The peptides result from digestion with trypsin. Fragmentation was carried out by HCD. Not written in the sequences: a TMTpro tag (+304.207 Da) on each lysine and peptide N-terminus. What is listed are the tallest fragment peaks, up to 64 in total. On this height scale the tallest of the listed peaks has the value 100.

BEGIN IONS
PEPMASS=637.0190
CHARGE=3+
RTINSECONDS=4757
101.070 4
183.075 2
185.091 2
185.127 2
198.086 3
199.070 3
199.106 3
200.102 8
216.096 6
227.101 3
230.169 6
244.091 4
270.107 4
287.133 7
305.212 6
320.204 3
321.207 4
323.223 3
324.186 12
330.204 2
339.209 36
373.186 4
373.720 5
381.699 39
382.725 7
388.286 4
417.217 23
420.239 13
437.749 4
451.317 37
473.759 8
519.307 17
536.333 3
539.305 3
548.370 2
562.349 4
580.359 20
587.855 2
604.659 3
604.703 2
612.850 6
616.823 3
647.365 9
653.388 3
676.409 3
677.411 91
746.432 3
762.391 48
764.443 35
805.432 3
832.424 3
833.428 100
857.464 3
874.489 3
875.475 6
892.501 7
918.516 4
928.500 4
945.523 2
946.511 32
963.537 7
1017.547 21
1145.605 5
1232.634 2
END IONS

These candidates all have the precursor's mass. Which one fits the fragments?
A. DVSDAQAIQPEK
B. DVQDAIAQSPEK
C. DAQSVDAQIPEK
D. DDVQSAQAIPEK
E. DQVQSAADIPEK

Option B. Count the b and y ions that match: 7 for A, 17 for B, 7 for C, 7 for D and 7 for E.

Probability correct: 99%
Peak annotations: 451.317 -> y_1, 580.359 -> y_2, 677.411 -> y_3, 339.209 -> y_3++, 764.443 -> y_4, 382.725 -> y_4++, 892.501 -> y_5, 963.537 -> y_6, 420.239 -> b_1, 519.307 -> b_2, 647.365 -> b_3, 762.391 -> b_4, 833.428 -> b_5, 946.511 -> b_6, 1017.547 -> b_7, 1145.605 -> b_8, 1232.634 -> b_9, 562.349 -> y_2-H2O, 330.204 -> y_3-H2O++, 746.432 -> y_4-H2O, 373.720 -> y_4-H2O++, 874.489 -> y_5-H2O, 875.475 -> y_5-NH3, 437.749 -> y_5-H2O++, 945.523 -> y_6-H2O, 473.759 -> y_6-NH3++, 928.500 -> b_6-H2O, 805.432 -> a_5, 918.516 -> a_6, 185.091 -> SP internal, 185.127 -> AI internal, 198.086 -> QS-H2O internal, 199.106 -> PE-CO internal, 200.102 -> AQ internal, 216.096 -> QS internal, 227.101 -> PE internal, 244.091 -> QD internal, 287.133 -> AQS internal, 101.070 -> immonium Q, 305.212 -> cleaved tag